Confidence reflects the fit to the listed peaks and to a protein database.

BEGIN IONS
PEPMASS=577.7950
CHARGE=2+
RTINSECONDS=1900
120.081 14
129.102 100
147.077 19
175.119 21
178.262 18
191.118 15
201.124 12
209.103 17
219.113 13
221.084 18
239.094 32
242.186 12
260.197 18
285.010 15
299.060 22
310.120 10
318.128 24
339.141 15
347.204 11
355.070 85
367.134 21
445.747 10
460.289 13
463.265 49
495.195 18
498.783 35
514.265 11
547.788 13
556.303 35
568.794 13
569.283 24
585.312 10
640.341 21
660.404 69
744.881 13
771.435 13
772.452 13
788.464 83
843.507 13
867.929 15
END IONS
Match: [Carbamyl]-DAHQSLLATR
Probability correct: 0.80
Other candidates: something unlisted [0.20]
Peaks accounted for: 175.119 -> y1 | 347.204 -> y3 | 460.289 -> y4 | 660.404 -> y6 | 788.464 -> y7 | 463.265 -> y8²⁺ | 498.783 -> y9²⁺ | 367.134 -> b3 | 495.195 -> b4 | 771.435 -> y7-NH3 | 339.141 -> a3 | 568.794 -> p-H2O²⁺ | 569.283 -> p-NH3²⁺

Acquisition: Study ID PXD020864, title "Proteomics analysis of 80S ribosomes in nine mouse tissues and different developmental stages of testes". Organism of origin: Mus musculus. Experimental condition: material: liver; time: adult; extract: 80S ribosome (monosome) proteins. The digesting enzyme was trypsin. Instrument: Orbitrap Fusion Lumos, HCD.